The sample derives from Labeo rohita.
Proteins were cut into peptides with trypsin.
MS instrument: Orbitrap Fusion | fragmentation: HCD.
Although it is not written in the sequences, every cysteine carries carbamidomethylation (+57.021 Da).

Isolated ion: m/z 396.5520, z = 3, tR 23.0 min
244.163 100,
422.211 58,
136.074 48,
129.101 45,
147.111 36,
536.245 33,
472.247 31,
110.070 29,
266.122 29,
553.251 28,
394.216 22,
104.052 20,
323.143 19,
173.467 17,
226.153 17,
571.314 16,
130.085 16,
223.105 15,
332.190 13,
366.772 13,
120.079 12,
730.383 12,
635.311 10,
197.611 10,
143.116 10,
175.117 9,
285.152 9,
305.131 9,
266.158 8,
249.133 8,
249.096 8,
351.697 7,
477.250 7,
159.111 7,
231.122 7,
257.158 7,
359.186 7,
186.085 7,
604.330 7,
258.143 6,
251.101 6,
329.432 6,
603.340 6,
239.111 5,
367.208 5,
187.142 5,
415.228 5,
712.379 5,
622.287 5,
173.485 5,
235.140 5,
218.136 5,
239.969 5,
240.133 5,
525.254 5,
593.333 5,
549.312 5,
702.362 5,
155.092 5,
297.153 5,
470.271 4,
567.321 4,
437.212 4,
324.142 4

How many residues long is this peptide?
Residue count: 10.

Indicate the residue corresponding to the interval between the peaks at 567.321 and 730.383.
With a residue mass of 163.063, tyrosine (Y) matches the gap of 163.062.

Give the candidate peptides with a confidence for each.
KHTLSYVDPK [0.99]

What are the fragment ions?
- y1+, 147.111
- y2+, 244.163
- y3+, 359.186
- b2+, 266.158
- b3+, 367.208
- b5+, 567.321
- b6+, 730.383
- b7++, 415.228
- y1-H2O+, 129.101
- y1-NH3+, 130.085
- y2-H2O+, 226.153
- b2-NH3+, 249.133
- b5-H2O+, 549.312
- imm(H), 110.070
- imm(Y), 136.074

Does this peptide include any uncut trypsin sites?
Yes, 1: after K1.

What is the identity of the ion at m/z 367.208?
The signal at m/z 367.208 corresponds to b3+, namely the first 3 residues (KHT), charge 1+.